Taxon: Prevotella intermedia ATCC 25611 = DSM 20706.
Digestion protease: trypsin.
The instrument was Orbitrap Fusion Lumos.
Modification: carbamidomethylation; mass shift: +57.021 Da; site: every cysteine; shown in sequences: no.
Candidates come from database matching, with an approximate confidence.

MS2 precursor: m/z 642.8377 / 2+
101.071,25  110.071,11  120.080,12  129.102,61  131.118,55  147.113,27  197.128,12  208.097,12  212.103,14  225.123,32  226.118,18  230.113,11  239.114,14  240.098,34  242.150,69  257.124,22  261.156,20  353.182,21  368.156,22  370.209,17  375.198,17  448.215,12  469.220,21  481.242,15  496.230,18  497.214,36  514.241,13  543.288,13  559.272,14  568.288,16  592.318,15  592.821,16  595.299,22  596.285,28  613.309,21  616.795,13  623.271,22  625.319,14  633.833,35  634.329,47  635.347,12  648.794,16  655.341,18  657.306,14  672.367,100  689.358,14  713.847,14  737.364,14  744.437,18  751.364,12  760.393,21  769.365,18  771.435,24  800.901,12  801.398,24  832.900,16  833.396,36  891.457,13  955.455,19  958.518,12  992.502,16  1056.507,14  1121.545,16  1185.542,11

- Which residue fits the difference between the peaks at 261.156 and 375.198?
  Observed difference: 114.042. Matching residue: asparagine (N). Residue mass: 114.043.

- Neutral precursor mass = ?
  1283.661 Da, i.e. (m/z − 1.00728) × 2.

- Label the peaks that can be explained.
  101.071 -> a1, 110.071 -> imm(H), 120.080 -> imm(F), 129.102 -> y1-H2O, 147.113 -> y1, 212.103 -> b2-H2O, 230.113 -> b2, 261.156 -> y2, 375.198 -> y3, 496.230 -> b4-H2O, 497.214 -> b4-NH3, 514.241 -> b4, 595.299 -> b5-H2O, 596.285 -> b5-NH3, 613.309 -> b5, 633.833 -> precursor-H2O²⁺, 634.329 -> precursor-NH3²⁺, 655.341 -> y6-NH3, 672.367 -> y6, 771.435 -> y7, 1121.545 -> b10-NH3

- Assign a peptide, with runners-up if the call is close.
    QTFHVPTVNNK - secure

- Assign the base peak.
  Peak at m/z 672.367, assigned y6: the last 6 residues (PTVNNK), charge 1+.

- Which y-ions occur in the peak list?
  y1, y2, y3, y6 and y7.

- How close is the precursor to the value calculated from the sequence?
  Using the theoretical m/z of 642.8384, one obtains an error of -1.1 ppm.